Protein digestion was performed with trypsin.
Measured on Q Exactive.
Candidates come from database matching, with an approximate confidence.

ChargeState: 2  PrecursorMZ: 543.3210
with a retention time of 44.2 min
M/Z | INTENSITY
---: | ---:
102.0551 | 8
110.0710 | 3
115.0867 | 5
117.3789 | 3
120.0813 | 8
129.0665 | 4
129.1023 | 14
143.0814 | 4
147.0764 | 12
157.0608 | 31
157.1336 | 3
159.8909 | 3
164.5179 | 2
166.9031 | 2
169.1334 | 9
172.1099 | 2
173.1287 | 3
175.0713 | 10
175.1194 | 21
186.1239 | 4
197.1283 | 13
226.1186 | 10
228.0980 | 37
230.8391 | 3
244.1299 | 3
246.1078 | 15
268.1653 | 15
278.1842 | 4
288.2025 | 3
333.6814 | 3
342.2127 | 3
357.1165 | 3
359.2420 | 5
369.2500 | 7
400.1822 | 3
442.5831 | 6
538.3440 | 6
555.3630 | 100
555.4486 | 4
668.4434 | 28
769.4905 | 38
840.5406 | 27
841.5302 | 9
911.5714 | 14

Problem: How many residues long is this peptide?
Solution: Number of residues: 11.

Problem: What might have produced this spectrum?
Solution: SSAATLPVALR (prob. 99%)

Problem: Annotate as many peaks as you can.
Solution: int. AA-CO (115.0867) | int. AA (143.0814) | a2 (147.0764) | b2-H2O (157.0608) | int. PV-CO (169.1334) | b2 (175.0713) | y1 (175.1194) | int. PV (197.1283) | int. AAT-H2O (226.1186) | b3-H2O (228.0980) | int. AAT (244.1299) | b3 (246.1078) | int. PVA (268.1653) | y5++ (278.1842) | y2 (288.2025) | y3-NH3 (342.2127) | y3 (359.2420) | b5-H2O (400.1822) | y5-NH3 (538.3440) | y5 (555.3630) | y6 (668.4434) | y7 (769.4905) | y8 (840.5406) | y9 (911.5714)

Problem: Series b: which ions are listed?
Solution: b2 and b3.

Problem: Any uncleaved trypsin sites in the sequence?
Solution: No missed cleavages.

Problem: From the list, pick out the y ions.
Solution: y1, y2, y3, y5, y6, y7, y8 and y9.